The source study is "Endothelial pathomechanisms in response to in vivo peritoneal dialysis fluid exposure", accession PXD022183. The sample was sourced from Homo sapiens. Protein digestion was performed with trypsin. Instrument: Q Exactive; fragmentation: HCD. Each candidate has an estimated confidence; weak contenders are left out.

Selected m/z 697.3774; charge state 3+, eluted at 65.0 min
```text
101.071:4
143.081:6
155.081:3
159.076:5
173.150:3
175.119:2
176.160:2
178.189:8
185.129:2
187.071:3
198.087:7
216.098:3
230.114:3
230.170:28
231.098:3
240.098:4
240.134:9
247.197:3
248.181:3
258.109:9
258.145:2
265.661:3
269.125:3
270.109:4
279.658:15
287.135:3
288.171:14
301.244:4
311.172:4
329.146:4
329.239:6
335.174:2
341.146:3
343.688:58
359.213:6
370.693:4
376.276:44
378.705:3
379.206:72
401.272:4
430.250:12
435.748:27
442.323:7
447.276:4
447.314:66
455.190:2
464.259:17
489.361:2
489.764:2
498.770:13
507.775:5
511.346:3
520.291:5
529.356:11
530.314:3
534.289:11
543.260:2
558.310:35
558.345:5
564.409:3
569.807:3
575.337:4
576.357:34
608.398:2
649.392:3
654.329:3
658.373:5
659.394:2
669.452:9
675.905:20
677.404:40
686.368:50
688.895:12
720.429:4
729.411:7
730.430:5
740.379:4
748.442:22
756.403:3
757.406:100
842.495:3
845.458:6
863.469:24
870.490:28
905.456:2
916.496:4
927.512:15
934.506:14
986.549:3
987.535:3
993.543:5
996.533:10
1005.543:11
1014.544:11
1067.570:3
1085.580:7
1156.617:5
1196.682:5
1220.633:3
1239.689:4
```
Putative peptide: [+229.1629]-EAQQALGSAAADATEAK[+229.1629] (prob. 0.99)
PTMs: a TMT 6/10/11-plex tag on the N-terminus and a TMT 6/10/11-plex tag on K17 | Formula: C82[13C]8H150N22[15N]2O32 | Precursor error: +2.2 ppm | Matched intensity: 62% | From protein: Laminin subunit gamma-1 (LAMC1, P11047) | Residues: 1407-1423 | Measured neutral mass: 2089.110 Da
Assignments: 101.071 = imm(Q), 143.081 = int AA, 159.076 = int SA, 185.129 = int AL, 187.071 = int AD, 198.087 = int GSA-18, 216.098 = int GSA, 230.114 = int SAA, 230.170 = intact tag, 231.098 = int TE, 240.134 = int LGS-18, 258.109 = int AAD, 258.145 = int LGS, 287.135 = int GSAA, 329.146 = int AAAD, 359.213 = b1, 376.276 = y1, 430.250 = b2, 447.314 = y2, 530.314 = a3, 558.310 = b3, 558.345 = y3-18, 576.357 = y3, 658.373 = a4, 659.394 = y4-18, 677.404 = y4, 686.368 = b4, 729.411 = a5, 730.430 = y5-18, 740.379 = b5-17, 748.442 = y5, 757.406 = b5, 842.495 = a6, 845.458 = y6-18, 863.469 = y6, 870.490 = b6, 916.496 = y7-18, 927.512 = b7, 934.506 = y7, 986.549 = a8, 987.535 = y8-18, 996.533 = b8-18, 1005.543 = y8, 1014.544 = b8, 1067.570 = b9-18, 1085.580 = b9, 1156.617 = b10, 1220.633 = y11